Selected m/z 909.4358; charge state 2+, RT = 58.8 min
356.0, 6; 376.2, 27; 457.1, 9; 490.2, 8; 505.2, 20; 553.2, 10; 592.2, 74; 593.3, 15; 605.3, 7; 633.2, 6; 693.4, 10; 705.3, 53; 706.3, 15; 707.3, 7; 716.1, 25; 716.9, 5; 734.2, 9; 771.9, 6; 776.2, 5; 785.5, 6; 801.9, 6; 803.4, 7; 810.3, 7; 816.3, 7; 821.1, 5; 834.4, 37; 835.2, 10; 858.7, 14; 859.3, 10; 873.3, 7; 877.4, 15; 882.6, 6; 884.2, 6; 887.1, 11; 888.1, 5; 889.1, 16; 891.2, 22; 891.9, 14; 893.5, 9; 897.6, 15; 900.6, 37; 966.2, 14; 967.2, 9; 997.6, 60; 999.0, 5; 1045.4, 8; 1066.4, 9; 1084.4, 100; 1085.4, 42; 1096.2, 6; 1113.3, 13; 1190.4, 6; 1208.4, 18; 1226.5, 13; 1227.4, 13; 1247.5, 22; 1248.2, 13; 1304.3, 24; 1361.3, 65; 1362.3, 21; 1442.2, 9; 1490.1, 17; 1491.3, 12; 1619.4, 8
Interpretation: TPEEGGYSYEISEK(tmt)
Est. probability: 99%
Mods: a TMT 6/10/11-plex tag on K14
Formula: C77[13C]4H121N16[15N]O30
Theoretical neutral mass: 1816.8570 Da
Error: +0.0 ppm
Bonds covered: 11 of 13
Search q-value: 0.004
Organism: Mus musculus
Neutral mass: 1816.857 Da
Fragment assignments:
356.0, 6 ?; 376.2, 27 y1+; 457.1, 9 b4+; 490.2, 8 ?; 505.2, 20 y2+; 553.2, 10 b6-H2O+; 592.2, 74 y3+; 593.3, 15 y3+ M+1; 605.3, 7 ?; 633.2, 6 ?; 693.4, 10 ?; 705.3, 53 y4+; 706.3, 15 y4+ M+1; 707.3, 7 ?; 716.1, 25 b7-H2O+; 716.9, 5 b7-H2O+ M+1; 734.2, 9 b7+; 771.9, 6 ?; 776.2, 5 ?; 785.5, 6 ?; 801.9, 6 ?; 803.4, 7 ?; 810.3, 7 y12++; 816.3, 7 y5-H2O+; 821.1, 5 b8+; 834.4, 37 y5+; 835.2, 10 ?; 858.7, 14 ?; 859.3, 10 y13++; 873.3, 7 ?; 877.4, 15 ?; 882.6, 6 ?; 884.2, 6 ?; 887.1, 11 ?; 888.1, 5 ?; 889.1, 16 ?; 891.2, 22 ?; 891.9, 14 ?; 893.5, 9 ?; 897.6, 15 ?; 900.6, 37 p-H2O++; 966.2, 14 b9-H2O+; 967.2, 9 b9-H2O+ M+1; 997.6, 60 y6+; 999.0, 5 ?; 1045.4, 8 ?; 1066.4, 9 ?; 1084.4, 100 y7+; 1085.4, 42 y7+ M+1; 1096.2, 6 ?; 1113.3, 13 b10+; 1190.4, 6 ?; 1208.4, 18 b11-H2O+; 1226.5, 13 b11+; 1227.4, 13 ?; 1247.5, 22 y8+; 1248.2, 13 ?; 1304.3, 24 ?; 1361.3, 65 ?; 1362.3, 21 ?; 1442.2, 9 ?; 1490.1, 17 ?; 1491.3, 12 ?; 1619.4, 8 ?

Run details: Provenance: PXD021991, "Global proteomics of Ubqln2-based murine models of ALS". Organisms in this study: Homo sapiens and Mus musculus. enzyme=trypsin. MS/MS fragmentation: CID. MS2 resolution: low (0.5 m/z tolerance).